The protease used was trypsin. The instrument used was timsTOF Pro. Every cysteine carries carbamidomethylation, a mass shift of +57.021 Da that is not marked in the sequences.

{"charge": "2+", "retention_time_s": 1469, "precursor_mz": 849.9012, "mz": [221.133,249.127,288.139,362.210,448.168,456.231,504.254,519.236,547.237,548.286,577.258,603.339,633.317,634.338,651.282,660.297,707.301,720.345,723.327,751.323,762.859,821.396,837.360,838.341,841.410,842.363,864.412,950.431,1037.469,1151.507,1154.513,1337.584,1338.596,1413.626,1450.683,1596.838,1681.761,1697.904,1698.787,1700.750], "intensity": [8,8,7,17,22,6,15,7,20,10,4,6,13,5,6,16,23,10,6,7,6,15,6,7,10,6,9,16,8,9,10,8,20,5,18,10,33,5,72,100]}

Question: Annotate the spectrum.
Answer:
ion	m/z
a2	221.133
b2	249.127
b3	362.210
y9 2+	519.236
b4	548.286
y5	633.317
y11-H2O 2+	660.297
y6	720.345
y7	821.396
y8	950.431
y9	1037.469
y10	1151.507
y11	1337.584
y12	1450.683
precursor	1698.787

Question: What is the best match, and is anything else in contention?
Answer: TFLWNSETSQCLGR, probability 0.99